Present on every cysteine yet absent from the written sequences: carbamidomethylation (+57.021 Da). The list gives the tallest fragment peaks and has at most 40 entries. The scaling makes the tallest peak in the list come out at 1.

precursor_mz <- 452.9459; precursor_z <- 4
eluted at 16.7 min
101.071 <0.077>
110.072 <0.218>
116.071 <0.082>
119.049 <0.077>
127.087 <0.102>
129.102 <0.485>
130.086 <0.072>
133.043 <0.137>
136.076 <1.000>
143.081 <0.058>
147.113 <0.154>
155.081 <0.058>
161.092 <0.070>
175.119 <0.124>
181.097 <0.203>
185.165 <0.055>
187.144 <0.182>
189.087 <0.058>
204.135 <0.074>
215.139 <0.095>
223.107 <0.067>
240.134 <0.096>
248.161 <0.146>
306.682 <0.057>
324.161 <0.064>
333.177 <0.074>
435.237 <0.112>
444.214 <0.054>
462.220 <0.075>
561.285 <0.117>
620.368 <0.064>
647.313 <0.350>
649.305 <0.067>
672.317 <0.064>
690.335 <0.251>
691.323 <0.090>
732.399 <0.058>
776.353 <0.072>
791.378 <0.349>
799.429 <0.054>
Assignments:
* 136.076 = imm Y
* 129.102 = y1-H2O
* 110.072 = imm H
* 147.113 = y1
* 248.161 = y2
* 133.043 = imm C(cam)
* 691.323 = y12-NH3++
* 116.071 = y2-NH3++
* 130.086 = y1-NH3
* 649.305 = y11++
* 799.429 = y7
Top candidate: YCSTCNSHTAHLETK
Estimated probability: 0.90
Formula: C73H113N23O27S2
Error: -4.0 ppm
Share of listed intensity explained: 44%
Backbone bonds with an ion: 4 of 14
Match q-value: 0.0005
Taxon: Bacillus amyloliquefaciens
Measured neutral mass: 1807.754 Da

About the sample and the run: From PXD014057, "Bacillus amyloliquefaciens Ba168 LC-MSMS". The sample is from Bacillus amyloliquefaciens. Conditions of this sample: strain: Ba168 (CGMCC 6462); material: culture supernatant proteins; medium: inorganic nitrogen medium (glucose, ammonium sulfate); time: 72 h; extract: ammonium sulfate precipitate, tryptic digest. The protease used was trypsin. What were the spectra measured on? Q Exactive.